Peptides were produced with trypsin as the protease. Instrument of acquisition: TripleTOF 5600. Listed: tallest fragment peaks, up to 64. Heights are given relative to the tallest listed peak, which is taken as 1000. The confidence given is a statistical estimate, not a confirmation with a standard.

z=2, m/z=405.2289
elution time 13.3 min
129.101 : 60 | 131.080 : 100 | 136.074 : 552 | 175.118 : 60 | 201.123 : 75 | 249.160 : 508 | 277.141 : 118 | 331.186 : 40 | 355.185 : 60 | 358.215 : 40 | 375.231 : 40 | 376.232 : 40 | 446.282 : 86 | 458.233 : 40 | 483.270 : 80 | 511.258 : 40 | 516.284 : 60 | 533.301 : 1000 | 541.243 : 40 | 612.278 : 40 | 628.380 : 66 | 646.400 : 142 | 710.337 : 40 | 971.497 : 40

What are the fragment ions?
175.118 [y1 +R]; 375.231 [y3 +IS]; 533.301 [y5 +TG]; 646.400 [y6 +I]; 358.215 [y3-NH3]; 516.284 [y5-NH3]; 628.380 [y6-H2O]; 249.160 [a2]; 201.123 [internal IS]; 136.074 [imm Y]

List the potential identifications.
YITGISR, 0.95

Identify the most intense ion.
m/z 533.301 represents y5, namely the last 5 residues (TGISR), charge 1+.

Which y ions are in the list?
y1, y3, y5 and y6.

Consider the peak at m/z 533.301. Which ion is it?
m/z 533.301, ion y5, the last 5 residues (TGISR), charge 1+.